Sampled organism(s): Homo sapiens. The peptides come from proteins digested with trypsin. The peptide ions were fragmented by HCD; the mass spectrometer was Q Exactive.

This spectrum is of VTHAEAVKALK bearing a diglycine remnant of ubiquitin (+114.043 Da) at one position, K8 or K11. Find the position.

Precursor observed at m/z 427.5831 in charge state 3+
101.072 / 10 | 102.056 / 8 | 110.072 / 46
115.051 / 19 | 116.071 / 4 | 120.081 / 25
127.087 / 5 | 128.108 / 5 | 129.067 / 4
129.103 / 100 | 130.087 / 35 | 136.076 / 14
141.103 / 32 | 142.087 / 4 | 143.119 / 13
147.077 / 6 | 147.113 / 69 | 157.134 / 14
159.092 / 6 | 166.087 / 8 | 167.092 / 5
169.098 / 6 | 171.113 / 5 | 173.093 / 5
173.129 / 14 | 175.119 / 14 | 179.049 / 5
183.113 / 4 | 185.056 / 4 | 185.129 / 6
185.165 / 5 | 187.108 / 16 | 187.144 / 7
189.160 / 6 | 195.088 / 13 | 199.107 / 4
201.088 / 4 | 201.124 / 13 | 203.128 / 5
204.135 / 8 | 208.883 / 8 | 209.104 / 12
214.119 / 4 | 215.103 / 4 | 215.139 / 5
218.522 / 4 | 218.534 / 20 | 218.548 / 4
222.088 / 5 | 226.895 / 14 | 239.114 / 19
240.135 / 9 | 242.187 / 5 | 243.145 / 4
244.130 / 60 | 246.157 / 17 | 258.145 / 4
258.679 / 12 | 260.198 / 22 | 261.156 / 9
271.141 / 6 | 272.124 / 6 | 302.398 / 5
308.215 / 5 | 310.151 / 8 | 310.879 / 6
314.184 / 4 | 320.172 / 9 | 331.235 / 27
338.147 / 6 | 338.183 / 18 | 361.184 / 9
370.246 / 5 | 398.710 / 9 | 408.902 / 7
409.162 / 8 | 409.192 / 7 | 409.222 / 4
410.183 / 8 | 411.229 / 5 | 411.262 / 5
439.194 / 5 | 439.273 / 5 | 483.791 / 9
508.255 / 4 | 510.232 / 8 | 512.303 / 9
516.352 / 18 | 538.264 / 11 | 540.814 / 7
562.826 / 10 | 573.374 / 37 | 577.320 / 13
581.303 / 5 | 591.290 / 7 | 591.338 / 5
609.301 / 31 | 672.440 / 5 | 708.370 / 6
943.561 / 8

For y1 at 147.113, y2 at 260.198 and y3 at 331.235, K8 gives a match and placement on K11 gives none. The location is K8: VTHAEAVK(gg)ALK.

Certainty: 0.99
Assigned peaks:
  102.056 Imm-E
  110.072 Imm-H
  129.103 y1-H2O
  130.087 y1-NH3
  147.113 y1
  173.129 a2
  183.113 b2-H2O
  201.124 b2
  242.187 y2-H2O
  260.198 y2
  272.124 int. AEA
  310.151 int. THA
  320.172 b3-H2O
  331.235 y3
  338.147 int. HAE
  338.183 b3
  409.222 b4
  439.194 int. THAE
  538.264 b5
  540.814 y9^2
  573.374 y4
  581.303 a6
  591.290 b6-H2O
  591.338 y10^2
  609.301 b6
  672.440 y5
  708.370 b7
  943.561 y8